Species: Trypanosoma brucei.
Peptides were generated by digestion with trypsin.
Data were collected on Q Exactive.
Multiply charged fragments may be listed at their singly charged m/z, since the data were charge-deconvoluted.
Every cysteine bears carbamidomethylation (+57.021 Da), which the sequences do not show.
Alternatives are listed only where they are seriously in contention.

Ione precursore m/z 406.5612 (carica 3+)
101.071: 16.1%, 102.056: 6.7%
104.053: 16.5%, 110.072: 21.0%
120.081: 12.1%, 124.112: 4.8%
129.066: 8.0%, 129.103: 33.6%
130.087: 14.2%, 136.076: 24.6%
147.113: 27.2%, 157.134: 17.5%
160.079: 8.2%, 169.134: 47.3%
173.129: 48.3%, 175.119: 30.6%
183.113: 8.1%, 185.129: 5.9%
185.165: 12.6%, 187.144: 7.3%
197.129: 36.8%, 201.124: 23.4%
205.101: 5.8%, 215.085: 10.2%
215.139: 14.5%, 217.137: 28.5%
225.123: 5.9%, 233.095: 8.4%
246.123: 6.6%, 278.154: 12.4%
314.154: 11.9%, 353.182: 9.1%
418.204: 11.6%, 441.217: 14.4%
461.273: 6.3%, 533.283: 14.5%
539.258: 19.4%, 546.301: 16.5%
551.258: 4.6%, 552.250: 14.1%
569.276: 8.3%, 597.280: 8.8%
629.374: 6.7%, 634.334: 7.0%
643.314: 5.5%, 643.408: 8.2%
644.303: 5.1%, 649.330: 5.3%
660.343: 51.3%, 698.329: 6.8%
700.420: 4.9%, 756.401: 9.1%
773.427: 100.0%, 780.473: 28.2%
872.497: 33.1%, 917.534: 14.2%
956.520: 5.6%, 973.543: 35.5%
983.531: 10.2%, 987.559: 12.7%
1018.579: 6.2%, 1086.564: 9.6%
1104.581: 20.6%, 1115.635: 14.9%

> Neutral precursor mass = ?
1216.662 Da, where the mass equals 3 times (m/z − 1.00728).

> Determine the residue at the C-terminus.
That is arginine (R).

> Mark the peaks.
| m/z | ion |
|---|---|
| 175.119 | y1+ +R |
| 418.204 | y3+ +NE |
| 546.301 | y4+ +K |
| 660.343 | y5+ +N |
| 773.427 | y6+ +L |
| 872.497 | y7+ +V |
| 973.543 | y8+ +T |
| 1104.581 | y9+ +M |
| 643.314 | y5-NH3+ |
| 756.401 | y6-NH3+ |
| 956.520 | y8-NH3+ |
| 1086.564 | y9-H2O+ |
| 217.137 | a2+ |
| 102.056 | imm E |
| 104.053 | imm M |

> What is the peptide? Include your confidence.
IMTVLNKNER - 99%

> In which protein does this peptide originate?
60S ribosomal protein L35, putative (Tb09.160.0700, Q38FW8), residues 58 to 67.

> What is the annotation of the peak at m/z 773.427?
The peak at m/z 773.427 is the ion y6+, which here means the last 6 residues (LNKNER), charge 1+.

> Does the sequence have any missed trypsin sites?
Cleavage was missed after K7, for a total of 1.

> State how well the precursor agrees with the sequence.
Error in ppm: +1.6 (calculated m/z 406.5605).